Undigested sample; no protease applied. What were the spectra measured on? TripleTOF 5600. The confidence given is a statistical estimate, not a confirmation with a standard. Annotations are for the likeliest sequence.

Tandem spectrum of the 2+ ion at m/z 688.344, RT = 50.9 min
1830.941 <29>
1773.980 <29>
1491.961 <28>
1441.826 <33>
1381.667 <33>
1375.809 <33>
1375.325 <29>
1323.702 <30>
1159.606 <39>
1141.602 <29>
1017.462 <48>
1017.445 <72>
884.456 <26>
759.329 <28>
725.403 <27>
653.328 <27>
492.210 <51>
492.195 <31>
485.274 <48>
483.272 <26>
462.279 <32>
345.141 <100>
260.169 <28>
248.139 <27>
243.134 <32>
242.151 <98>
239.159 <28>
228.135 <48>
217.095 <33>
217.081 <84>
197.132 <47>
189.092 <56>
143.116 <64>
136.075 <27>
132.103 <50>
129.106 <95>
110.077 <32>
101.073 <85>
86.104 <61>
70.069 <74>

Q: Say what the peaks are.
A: 132.103 -> y1 | 136.075 -> Y immonium | 217.081 -> b2 | 242.151 -> y2-H2O | 243.134 -> y2-NH3 | 345.141 -> b3 | 492.210 -> b4 | 1017.462 -> b8 | 1159.606 -> y9

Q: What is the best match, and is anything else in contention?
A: SEQFYKYAVQL (0.90)

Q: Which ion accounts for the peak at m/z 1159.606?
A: m/z 1159.606 is assigned as y9, that is, the last 9 residues (QFYKYAVQL), charge 1+.

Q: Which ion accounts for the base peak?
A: Ion b3 is the peak at m/z 345.141: the first 3 residues (SEQ), charge 1+.